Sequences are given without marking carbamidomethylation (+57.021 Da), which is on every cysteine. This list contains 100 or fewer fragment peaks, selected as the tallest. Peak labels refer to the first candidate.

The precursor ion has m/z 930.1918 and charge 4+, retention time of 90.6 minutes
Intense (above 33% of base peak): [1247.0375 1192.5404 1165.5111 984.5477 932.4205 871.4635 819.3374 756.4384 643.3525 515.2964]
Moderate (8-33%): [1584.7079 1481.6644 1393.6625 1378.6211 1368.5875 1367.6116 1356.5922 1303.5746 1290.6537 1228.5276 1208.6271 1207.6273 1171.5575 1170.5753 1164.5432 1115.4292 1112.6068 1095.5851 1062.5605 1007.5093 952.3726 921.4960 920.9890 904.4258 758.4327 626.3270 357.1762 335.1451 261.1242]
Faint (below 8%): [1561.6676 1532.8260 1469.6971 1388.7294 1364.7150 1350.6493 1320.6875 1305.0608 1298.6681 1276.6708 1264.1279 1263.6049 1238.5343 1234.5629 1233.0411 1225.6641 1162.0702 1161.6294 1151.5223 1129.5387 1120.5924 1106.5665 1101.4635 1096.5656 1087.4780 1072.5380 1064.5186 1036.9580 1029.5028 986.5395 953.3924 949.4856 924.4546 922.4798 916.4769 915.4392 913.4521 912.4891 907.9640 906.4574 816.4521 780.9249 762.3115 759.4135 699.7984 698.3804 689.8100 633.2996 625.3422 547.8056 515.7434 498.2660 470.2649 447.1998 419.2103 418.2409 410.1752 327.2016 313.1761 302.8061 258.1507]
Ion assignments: none made
Candidate: no confident match

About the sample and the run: The sample originates from Mus musculus. The sample: strain: C57BL/6; material: jejunum enterocytes. The proteins had been digested by trypsin. Dissociation method: HCD.